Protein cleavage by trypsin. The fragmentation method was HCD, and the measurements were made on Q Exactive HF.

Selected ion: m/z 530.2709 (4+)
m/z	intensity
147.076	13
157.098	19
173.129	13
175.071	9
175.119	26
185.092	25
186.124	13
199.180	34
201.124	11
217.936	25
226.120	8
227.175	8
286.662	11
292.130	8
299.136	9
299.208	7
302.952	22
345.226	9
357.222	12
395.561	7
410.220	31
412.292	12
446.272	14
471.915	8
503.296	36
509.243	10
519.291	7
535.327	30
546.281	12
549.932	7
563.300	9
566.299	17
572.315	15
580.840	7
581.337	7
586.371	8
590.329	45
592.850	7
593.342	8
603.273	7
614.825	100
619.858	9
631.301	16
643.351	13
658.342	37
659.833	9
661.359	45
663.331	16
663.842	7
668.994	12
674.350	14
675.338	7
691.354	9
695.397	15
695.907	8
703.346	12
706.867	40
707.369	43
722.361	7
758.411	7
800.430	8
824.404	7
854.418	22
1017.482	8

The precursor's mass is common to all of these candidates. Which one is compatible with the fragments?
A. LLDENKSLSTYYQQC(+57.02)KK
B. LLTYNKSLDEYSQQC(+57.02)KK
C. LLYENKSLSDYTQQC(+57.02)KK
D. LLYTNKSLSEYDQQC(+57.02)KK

Choice A (LLDENKSLSTYYQQC(+57.02)KK).

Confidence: 99%
Ions assigned: 199.18: a2, 854.42: y6, 631.30: y15+++, 703.35: y11++, 668.99: y16+++, 546.28: y4-NH3, 509.24: y7++, 691.35: y5, 659.83: y10++, 563.30: y4, 227.18: b2, 1017.48: y7, 800.43: b7, 824.40: y13++, 603.27: y9++
Likely also present: GKIIKPLQYQSTVASGTVAR, charge 4, m/z 530.06; its peaks: 175.12: y1, 186.12: b2, 299.21: b3, 345.23: y3, 412.29: b4, 446.27: y4, 503.30: y5, 590.33: y6, 661.36: y7